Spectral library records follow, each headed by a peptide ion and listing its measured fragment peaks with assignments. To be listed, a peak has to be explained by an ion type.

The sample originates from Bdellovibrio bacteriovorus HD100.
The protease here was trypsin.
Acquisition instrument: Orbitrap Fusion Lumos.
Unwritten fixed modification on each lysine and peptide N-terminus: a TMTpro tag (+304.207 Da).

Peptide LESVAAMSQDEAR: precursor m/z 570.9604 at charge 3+
246.157 228 y2
305.215 177 whole tag
375.199 252 y3
418.298 333 b1
490.226 146 y4
547.341 475 b2
616.364 553 b3-18
634.374 999 b3
705.318 702 y6
705.446 136 a4
733.443 480 b4
804.480 327 b5
836.357 321 y7
875.519 202 b6
876.519 207 b6 isotope
907.392 210 y8
978.427 85 y9
Est. probability: 99%

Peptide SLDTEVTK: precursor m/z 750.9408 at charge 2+
305.214 367 whole tag
392.248 363 b1
451.320 725 y1
477.335 123 a2
505.330 390 b2
552.368 905 y2
620.356 999 b3
651.435 384 y3
721.403 195 b4
741.937 425 precursor-18^2
780.480 113 y4
822.452 180 a5
832.442 108 b5-18
850.447 875 b5
881.525 678 y5
949.515 664 b6
996.553 269 y6
1032.552 135 b7-18
1050.561 248 b7
1109.630 192 y7
Est. probability: 99%

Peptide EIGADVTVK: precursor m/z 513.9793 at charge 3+
173.128 113 internal-VT-28
201.123 43 internal-VT
215.103 13 internal-DV
244.092 63 internal-GAD
275.698 16 y2^2
298.139 55 internal-DVT-18
305.214 38 whole tag
316.150 19 internal-DVT
357.176 37 internal-IGAD
406.261 26 a1
434.256 271 b1
451.319 932 y1
519.345 21 a2
529.332 18 b2-18
547.340 201 b2
550.387 401 y2
586.352 30 b3-18
604.361 280 b3
633.422 20 y3-18
647.405 36 a4
651.435 318 y3
657.385 15 b4-18
675.399 220 b4
750.502 17 y4
790.425 999 b5
861.502 19 a6
889.493 100 b6
972.531 104 b7-18
990.541 26 b7
Est. probability: 99%

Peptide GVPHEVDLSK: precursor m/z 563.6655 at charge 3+
235.119 110 internal-PH
305.214 93 whole tag
348.210 534 b4^2
362.235 143 b1
412.731 530 b5^2
433.308 107 a2
451.318 471 y1
461.303 999 b2
519.780 282 b7^2
538.352 506 y2
558.356 81 b3
614.844 120 y8^2
651.434 231 y3
695.414 113 b4
766.465 204 y4
865.532 165 y5
Est. probability: 99%